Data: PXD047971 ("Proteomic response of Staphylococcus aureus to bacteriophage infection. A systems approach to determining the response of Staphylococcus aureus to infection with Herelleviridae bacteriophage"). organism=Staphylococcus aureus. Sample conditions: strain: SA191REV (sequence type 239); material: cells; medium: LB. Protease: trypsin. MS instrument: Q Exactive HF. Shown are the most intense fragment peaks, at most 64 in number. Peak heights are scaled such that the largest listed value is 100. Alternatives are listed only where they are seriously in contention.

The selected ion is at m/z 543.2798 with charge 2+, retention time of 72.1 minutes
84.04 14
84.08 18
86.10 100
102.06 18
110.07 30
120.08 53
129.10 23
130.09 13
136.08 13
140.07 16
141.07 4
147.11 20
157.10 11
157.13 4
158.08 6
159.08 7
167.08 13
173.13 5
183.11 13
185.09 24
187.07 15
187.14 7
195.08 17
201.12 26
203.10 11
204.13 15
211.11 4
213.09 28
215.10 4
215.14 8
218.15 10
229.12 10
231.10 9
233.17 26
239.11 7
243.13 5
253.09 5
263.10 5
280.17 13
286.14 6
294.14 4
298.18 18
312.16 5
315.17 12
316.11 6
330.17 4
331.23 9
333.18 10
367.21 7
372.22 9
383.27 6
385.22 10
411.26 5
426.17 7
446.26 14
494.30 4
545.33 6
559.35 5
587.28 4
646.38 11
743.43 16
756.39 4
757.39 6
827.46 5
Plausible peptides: {"ETVDFYLAK": "confident"}
Mods: none | Bonds covered: 6 of 8 | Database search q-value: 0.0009 | Observed mass: 1084.545 Da
Annotation:
mz,ion
84.04,imm E-H2O
84.08,imm K-NH3
86.10,imm L/I
102.06,a(1)
120.08,imm F
129.10,y(1)-H2O
130.09,y(1)-NH3
136.08,imm Y
147.11,y(1)
201.12,y(2)-NH3
203.10,a(2)
213.09,b(2)-H2O
218.15,y(2)
231.10,b(2)
312.16,b(3)-H2O
330.17,b(3)
331.23,y(3)
426.17,internal DFY
494.30,y(4)
756.39,y(6)